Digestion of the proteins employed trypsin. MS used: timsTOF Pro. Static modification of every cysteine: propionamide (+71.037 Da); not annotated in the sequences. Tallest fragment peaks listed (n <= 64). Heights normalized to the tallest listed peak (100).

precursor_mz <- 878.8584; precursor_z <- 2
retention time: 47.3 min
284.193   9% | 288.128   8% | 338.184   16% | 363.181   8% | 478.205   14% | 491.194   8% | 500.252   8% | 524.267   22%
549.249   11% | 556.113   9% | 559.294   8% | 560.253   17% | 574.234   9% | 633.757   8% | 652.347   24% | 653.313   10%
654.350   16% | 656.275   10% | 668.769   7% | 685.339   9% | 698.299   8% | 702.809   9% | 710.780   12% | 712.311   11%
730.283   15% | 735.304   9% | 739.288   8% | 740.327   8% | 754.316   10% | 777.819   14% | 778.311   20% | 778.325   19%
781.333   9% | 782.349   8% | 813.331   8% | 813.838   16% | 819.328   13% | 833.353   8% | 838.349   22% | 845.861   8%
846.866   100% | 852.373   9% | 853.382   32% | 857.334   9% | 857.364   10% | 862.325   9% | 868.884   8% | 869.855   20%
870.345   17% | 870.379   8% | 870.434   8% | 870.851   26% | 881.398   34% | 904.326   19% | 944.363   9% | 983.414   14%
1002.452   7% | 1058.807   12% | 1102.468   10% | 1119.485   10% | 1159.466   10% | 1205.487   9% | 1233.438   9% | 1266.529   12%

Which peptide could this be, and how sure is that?
MASSNM[Oxidation]HEAEEWYR
Confidence: 0.99

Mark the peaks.
338.184  y2
491.194  b5
524.267  y3
560.253  y8^2
574.234  b6-CH4SO
633.757  y9^2
653.313  y4
777.819  y12^2
778.325  y12^2+i
781.333  y13-CH4SO^2
782.349  y5
813.331  y13^2
853.382  y6
869.855  parent-H2O^2
870.345  parent-NH3^2
870.851  parent-NH3^2+i
904.326  b8
1102.468  y8-NH3
1119.485  y8
1233.438  b11
1266.529  y9

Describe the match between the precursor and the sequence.
The error is +2.4 ppm, given a calculated m/z of 878.8563.

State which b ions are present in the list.
b5, b8 and b11.

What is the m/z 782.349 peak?
m/z: 782.349 | Ion: y5 | Description: the last 5 residues (EEWYR), charge 1+